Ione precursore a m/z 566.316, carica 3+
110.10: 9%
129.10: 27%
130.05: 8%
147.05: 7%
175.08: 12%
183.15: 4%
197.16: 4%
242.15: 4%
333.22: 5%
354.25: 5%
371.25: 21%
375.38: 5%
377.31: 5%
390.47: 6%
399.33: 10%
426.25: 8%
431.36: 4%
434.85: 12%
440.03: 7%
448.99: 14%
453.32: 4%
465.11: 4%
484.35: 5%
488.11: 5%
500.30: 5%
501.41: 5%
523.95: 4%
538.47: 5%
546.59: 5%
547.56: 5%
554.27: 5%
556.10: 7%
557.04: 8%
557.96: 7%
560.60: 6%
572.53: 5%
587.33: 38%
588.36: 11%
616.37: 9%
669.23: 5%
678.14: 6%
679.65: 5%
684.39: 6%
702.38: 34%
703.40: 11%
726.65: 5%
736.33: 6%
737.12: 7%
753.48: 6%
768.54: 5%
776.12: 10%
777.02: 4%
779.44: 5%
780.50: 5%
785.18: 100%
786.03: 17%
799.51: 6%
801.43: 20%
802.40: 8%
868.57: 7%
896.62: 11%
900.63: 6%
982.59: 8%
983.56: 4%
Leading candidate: KPLRNTSVVDSEPVR
Confidence: 99%
Mods: none
Chemical formula: C72H125N23O24
Intensity explained: 53%
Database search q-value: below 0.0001
From protein: Nexilin (Nexn, Q7TPW1)
Protein positions: 517-531
Order taken from the database: P2-S7, P13-V14
Peak assignments:
m/z 175.08: y1
m/z 371.25: y3
m/z 500.30: y4
m/z 587.33: y5
m/z 702.38: y6
m/z 801.43: y7
m/z 900.63: y8
m/z 785.18: y14++
m/z 399.33: b7++
m/z 896.62: b8
m/z 448.99: b8++
m/z 354.25: y3-NH3
m/z 684.39: y6-H2O
m/z 776.12: y14-H2O++
m/z 779.44: b7-H2O
m/z 780.50: b7-NH3
m/z 588.36: y5 isotope
m/z 703.40: y6 isotope
m/z 802.40: y7 isotope

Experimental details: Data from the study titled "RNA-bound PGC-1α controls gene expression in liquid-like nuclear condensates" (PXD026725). Organism(s): Mus musculus. Protein cleavage by trypsin. Fragment masses are of low resolution, good to about 0.5 m/z.